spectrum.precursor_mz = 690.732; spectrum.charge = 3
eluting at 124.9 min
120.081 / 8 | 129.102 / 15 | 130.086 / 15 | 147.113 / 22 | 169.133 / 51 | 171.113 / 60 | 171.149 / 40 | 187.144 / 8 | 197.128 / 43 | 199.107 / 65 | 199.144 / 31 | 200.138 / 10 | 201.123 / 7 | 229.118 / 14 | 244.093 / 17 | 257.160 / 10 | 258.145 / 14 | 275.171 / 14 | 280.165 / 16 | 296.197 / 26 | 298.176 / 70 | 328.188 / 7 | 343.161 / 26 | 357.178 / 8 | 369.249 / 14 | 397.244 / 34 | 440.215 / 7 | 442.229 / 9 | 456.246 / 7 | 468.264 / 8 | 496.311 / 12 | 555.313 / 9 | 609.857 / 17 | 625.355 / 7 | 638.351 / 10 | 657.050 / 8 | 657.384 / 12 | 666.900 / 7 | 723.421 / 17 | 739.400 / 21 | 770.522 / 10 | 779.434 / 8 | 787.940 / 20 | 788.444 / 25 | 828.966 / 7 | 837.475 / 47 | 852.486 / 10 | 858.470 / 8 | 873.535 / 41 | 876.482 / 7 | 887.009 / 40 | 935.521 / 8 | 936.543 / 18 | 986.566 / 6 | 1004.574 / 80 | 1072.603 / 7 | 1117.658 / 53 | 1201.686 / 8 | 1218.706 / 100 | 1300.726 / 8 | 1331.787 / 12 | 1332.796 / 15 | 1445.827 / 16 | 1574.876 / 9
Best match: TPVVVENITLMCLRILQK
Estimated probability: 99%
Mods: none
Calculated monoisotopic mass: 2069.1741 Da
Bond coverage: 14 of 17
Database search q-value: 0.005
Neutral mass: 2069.174 Da
Assignments:
m/z 129.102: y1-H2O
m/z 130.086: y1-NH3
m/z 147.113: y1
m/z 169.133: int. PV-CO
m/z 171.113: a2
m/z 171.149: int. VV-CO
m/z 197.128: int. PV
m/z 199.107: b2
m/z 199.144: int. VV
m/z 201.123: int. VE-CO
m/z 229.118: int. VE
m/z 244.093: int. EN
m/z 257.160: y2-H2O
m/z 258.145: y2-NH3
m/z 275.171: y2
m/z 280.165: b3-H2O
m/z 296.197: int. PVV
m/z 298.176: b3
m/z 328.188: int. VVE
m/z 343.161: int. VEN
m/z 357.178: int. ENI
m/z 369.249: a4
m/z 397.244: b4
m/z 442.229: int. VVEN
m/z 456.246: int. VENI
m/z 496.311: b5
m/z 609.857: y10²⁺
m/z 625.355: b6
m/z 638.351: int. PVVVEN
m/z 657.050: y17³⁺
m/z 657.384: y17³⁺ isotope
m/z 723.421: y12²⁺
m/z 739.400: b7
m/z 770.522: y6
m/z 779.434: y13-NH3²⁺
m/z 787.940: y13²⁺
m/z 788.444: y13²⁺ isotope
m/z 828.966: y14-NH3²⁺
m/z 837.475: y14²⁺
m/z 852.486: b8
m/z 873.535: y7
m/z 887.009: y15²⁺
m/z 935.521: b9-H2O
m/z 936.543: y16²⁺
m/z 1004.574: y8
m/z 1117.658: y9
m/z 1201.686: y10-NH3
m/z 1218.706: y10
m/z 1331.787: y11
m/z 1332.796: y11 isotope
m/z 1445.827: y12
m/z 1574.876: y13

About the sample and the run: The peptides result from digestion with trypsin. The fragmentation method was HCD, and the measurements were made on Orbitrap Exploris 480.